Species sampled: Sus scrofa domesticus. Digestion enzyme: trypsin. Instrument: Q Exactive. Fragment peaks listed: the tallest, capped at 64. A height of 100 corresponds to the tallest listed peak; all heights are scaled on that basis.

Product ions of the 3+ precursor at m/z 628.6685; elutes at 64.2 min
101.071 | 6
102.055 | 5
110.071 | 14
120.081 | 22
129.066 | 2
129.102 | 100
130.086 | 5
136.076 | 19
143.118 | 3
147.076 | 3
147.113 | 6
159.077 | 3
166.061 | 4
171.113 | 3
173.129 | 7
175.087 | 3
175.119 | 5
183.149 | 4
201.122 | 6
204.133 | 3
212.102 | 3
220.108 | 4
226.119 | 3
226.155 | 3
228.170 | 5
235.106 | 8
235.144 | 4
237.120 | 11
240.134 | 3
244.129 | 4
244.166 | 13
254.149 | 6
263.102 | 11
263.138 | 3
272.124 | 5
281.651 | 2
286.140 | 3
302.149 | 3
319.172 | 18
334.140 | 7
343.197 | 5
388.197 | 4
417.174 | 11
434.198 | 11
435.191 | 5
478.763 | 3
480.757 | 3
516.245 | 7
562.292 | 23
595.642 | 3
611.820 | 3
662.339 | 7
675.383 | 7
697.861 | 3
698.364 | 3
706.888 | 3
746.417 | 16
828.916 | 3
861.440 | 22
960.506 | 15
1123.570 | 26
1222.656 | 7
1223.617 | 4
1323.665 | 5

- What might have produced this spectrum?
  VKDFATVYVDAIKDSGR
Confidence in the match: secure, 99%

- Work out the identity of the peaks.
  120.081 (imm(F)), 136.076 (imm(Y)), 173.129 (TV-CO internal), 175.119 (y_1), 201.122 (TV internal), 228.170 (b_2), 235.106 (DF-CO internal), 235.144 (VY-CO internal), 237.120 (b_4-NH3²⁺), 244.129 (KD internal), 263.102 (DF internal), 263.138 (VY internal), 281.651 (y_5²⁺), 286.140 (VDA internal), 302.149 (y_3-NH3), 319.172 (y_3), 334.140 (DFA internal), 343.197 (b_3), 417.174 (y_4-NH3), 434.198 (y_4), 480.757 (y_9²⁺), 562.292 (y_5), 595.642 (y_16³⁺), 611.820 (y_11²⁺), 662.339 (b_6), 675.383 (y_6), 697.861 (y_13²⁺), 698.364 (y_13²⁺ M+1), 746.417 (y_7), 828.916 (y_15²⁺), 861.440 (y_8), 960.506 (y_9), 1123.570 (y_10), 1222.656 (y_11), 1323.665 (y_12)